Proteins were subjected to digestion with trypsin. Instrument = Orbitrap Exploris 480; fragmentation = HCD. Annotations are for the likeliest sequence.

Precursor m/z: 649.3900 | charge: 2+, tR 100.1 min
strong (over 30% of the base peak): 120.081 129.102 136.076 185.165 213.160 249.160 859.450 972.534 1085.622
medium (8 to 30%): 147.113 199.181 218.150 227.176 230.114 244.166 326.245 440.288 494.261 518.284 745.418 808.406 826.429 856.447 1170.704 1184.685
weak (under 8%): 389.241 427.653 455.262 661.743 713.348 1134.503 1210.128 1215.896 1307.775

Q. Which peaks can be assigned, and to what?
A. 147.11 [y1], 389.24 [y3], 518.28 [y4], 745.42 [y6], 859.45 [y7], 972.53 [y8], 1085.62 [y9], 1184.69 [y10], 213.16 [b2], 326.25 [b3], 129.10 [y1-H2O], 185.17 [a2], 199.18 [IL-CO internal], 227.18 [IL internal], 440.29 [VILN internal], 455.26 [ILNN internal]

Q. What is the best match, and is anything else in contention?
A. IVILNNLEELK (prob. 0.99)

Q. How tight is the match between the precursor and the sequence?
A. Theoretical m/z 649.3899; mass error +0.1 ppm.

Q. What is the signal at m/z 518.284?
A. m/z 518.284, ion y4, the last 4 residues (EELK), charge 1+.